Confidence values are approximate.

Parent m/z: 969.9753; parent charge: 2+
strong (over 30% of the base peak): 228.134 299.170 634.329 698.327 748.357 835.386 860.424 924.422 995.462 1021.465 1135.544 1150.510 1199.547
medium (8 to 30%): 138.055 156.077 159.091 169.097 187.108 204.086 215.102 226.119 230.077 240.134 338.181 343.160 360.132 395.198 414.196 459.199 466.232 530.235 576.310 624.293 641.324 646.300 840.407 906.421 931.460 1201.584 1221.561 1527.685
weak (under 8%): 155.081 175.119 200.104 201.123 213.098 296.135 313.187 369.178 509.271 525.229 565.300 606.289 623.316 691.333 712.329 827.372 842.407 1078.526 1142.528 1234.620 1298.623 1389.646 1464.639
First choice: VQALNDVGFAPEPAAVM[+15.9949]GH
Conf.: 0.99
PTMs: oxidation on M17
Chemical formula: C85H131N23O27S
Theoretical neutral mass: 1937.9305 Da
Mass error: +2.8 ppm
Share of listed intensity explained: 69%
Bond coverage: 15 of 18
Taxon: Mus musculus
Peptide ends: one end was not made by the enzyme
Residues the ladder does not order: V1-Q2, N5-D6, P13-A14
Peak assignments: 156.08: y1, 169.10: internal-AP, 187.11: internal-DV-CO, 200.10: internal-QA, 213.10: y2, 215.10: internal-DV, 228.13: b2, 230.08: internal-ND, 240.13: internal-PAA, 296.14: y3-CH4SO, 299.17: b3, 313.19: internal-QAL, 343.16: internal-LND, 360.13: y3, 369.18: internal-EPAA, 414.20: internal-ALND, 459.20: y4, 466.23: internal-PEPAA, 509.27: b5-NH3, 530.24: y5, 565.30: internal-PEPAAV, 623.32: b6-H2O, 624.29: b6-NH3, 634.33: y7-CH4SO, 641.32: b6, 698.33: y7, 827.37: y8, 860.42: y9-CH4SO, 924.42: y9, 931.46: y10-CH4SO, 995.46: y10, 1078.53: y11-CH4SO, 1135.54: y12-CH4SO, 1142.53: y11, 1199.55: y12, 1234.62: y13-CH4SO, 1298.62: y13, 1527.69: y15

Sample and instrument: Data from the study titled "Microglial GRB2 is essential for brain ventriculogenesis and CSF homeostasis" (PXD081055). Source organism: Mus musculus. The sample: material: whole brain; genotype: wild type (Grb2 fl/fl control). Digestion enzyme: trypsin. The instrument in this experiment was Q Exactive Plus; ions were fragmented by HCD.